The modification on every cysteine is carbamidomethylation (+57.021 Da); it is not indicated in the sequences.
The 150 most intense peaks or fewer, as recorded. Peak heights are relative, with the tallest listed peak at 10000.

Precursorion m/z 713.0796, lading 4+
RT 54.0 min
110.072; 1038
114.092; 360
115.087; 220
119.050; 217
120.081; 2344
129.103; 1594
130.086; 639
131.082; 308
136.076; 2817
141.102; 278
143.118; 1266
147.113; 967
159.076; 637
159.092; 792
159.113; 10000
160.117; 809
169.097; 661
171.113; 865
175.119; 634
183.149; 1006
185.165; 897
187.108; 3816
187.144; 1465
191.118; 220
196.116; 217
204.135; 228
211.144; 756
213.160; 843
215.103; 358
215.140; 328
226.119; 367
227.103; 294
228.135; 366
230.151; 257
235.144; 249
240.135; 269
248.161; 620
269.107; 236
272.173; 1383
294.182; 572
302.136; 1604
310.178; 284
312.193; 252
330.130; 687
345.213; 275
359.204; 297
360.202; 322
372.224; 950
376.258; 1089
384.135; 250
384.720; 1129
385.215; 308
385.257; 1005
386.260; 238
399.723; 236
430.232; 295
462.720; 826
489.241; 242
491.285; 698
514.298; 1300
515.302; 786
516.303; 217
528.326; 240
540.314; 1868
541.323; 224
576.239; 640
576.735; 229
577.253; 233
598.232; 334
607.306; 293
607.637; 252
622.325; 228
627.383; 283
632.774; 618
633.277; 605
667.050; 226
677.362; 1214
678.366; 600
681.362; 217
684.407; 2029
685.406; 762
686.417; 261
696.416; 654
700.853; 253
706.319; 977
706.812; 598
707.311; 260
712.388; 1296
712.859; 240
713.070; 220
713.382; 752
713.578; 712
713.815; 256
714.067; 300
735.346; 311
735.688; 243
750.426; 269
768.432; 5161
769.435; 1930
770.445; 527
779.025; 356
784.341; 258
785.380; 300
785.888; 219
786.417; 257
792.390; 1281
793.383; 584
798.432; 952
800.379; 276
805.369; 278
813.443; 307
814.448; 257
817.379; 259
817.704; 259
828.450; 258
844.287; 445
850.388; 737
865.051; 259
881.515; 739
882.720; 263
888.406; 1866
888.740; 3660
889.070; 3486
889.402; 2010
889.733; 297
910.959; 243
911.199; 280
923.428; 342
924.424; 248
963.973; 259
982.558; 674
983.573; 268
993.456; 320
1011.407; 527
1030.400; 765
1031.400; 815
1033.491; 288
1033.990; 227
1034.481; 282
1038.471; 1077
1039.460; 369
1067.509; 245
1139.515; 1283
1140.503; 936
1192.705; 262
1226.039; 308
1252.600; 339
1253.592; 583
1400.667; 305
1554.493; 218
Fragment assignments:
mz,ion
147.11,y1 +K
376.26,y3 +TK
491.29,y4 +D
677.36,y5 +W
792.39,y6 +D
923.43,y7 +M
1038.47,y8 +D
1139.52,y9 +T
1252.60,y10 +I
785.38,y13^2 +GLF
607.31,y15^3 +LH
1033.49,y17^2 +MD
888.41,y22^3
187.11,b2 +SV
302.14,b3 +D
784.34,b7
1030.40,b9 +MD
129.10,y1-18
130.09,y1-17
169.10,b2-18
159.11,a2
330.13,int DVD
384.14,int DMH
110.07,imm H
120.08,imm F
159.09,imm W
160.12,a2 13C
607.64,y15^3 13C
678.37,y5 13C
785.89,y13^2 13C
888.74,y22^3 13C
889.07,y22^3 13C2
889.40,y22^3 13C3
924.42,y7 13C
1031.40,b9 13C
1033.99,y17^2 13C
Peptide call: SVDVDMHMDLHGLFITDMDWDTKK
ID confidence: near certain
Formula: C124H189N31O40S3
Monoisotopic mass: 2848.2870 Da

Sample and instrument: The sample is from Homo sapiens. For these spectra the fragmentation method was HCD.